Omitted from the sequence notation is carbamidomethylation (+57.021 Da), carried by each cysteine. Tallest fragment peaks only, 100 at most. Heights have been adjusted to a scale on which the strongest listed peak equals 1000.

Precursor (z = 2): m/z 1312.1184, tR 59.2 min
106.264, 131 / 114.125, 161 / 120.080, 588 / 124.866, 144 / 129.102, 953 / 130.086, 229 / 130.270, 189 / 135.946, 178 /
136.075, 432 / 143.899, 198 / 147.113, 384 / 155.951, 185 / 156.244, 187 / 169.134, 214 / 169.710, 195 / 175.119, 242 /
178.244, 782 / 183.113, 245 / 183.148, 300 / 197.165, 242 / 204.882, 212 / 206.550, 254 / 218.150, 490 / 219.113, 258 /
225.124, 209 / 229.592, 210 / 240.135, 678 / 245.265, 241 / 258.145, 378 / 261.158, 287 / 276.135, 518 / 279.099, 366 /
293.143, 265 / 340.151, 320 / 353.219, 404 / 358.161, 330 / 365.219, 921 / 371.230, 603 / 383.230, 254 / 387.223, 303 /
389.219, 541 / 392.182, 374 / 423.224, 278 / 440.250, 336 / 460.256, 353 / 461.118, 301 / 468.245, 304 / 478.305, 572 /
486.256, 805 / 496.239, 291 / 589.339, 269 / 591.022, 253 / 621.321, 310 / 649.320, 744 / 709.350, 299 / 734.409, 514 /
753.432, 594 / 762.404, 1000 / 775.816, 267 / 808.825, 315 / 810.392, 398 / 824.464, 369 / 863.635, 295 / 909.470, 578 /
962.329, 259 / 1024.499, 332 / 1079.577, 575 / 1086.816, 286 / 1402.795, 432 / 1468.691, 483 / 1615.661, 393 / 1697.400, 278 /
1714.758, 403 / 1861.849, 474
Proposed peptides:
* KEIDYIFDMDDDDLAAFQLFAK [98%]
Modified residues: none
Molecular formula: C120H175N25O39S
Monoisotopic mass: 2622.2200 Da
Bonds covered: 15 of 21
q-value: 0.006
Stretches of unproven order: K1-E2, L14-A15, F17-Q18
Annotation:
- 762.404: b6
- 129.102: y1-H2O
- 365.219: y3
- 486.256: b4
- 649.320: b5
- 240.135: b2-H2O
- 371.230: b3
- 753.432: y6
- 120.080: immonium F
- 909.470: b7
- 478.305: y4
- 389.219: internal-FQL
- 276.135: internal-FQ
- 734.409: a6
- 218.150: y2
- 1468.691: y13
- 1861.849: y16
- 136.075: immonium Y
- 353.219: b3-H2O
- 1714.758: y15
- 1615.661: b13
- 147.113: y1
- 258.145: b2
- 392.182: internal-IDY
- 824.464: y7
- 279.099: internal-DY
- 460.256: internal-AFQL
- 1024.499: b8
- 358.161: internal-EID
- 340.151: internal-EID-H2O
- 621.321: a5
- 468.245: b4-H2O
- 461.118: internal-DDDD
- 261.158: internal-IF
- 589.339: y5-NH3
- 219.113: internal-AF
- 130.086: y1-NH3
Likely interfering peptide: IVSSLVDDVM[Oxidation]M[Oxidation]PIIGVLTGGVDFSK, 2+, precursor 1312.68. Ions: b4 387.223, y4 496.239, y7 709.350, y11 1079.577, y14 1402.795

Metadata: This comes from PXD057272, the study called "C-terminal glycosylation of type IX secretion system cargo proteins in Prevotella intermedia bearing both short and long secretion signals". The sample is from Prevotella intermedia ATCC 25611 = DSM 20706. Sample conditions: strain: ATCC 25611; medium: brain-heart infusion and tryptic soy broth with hemin, vitamin K and cysteine; time: 24 h growth. The peptides come from proteins digested with trypsin. Acquired on Orbitrap Fusion Lumos.